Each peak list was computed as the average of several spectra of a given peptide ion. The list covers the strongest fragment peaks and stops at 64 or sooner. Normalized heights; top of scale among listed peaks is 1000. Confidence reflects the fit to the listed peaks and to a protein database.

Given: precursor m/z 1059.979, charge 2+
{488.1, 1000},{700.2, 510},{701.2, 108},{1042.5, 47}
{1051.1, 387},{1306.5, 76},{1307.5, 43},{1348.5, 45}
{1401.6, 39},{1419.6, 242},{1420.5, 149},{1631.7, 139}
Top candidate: KPEDWDDKEYIPDPEDK (0.90)
Modifications: none | Molecular formula: C94H135N21O35 | Explained intensity: 98% | Bonds covered: 4 of 16 | Protein: Calreticulin (CRT, Q9SP22)
Ions assigned:
- 488.1: y4
- 700.2: y6
- 701.2: y6 M+1
- 1051.1: parent-18^2+
- 1306.5: b10
- 1307.5: b10 M+1
- 1348.5: y11
- 1401.6: b11-18
- 1419.6: b11
- 1420.5: b11 M+1
- 1631.7: b13

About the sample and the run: Sample from Zea mays. Method used for fragmentation: HCD. Fragment m/z values are accurate only to about 0.5.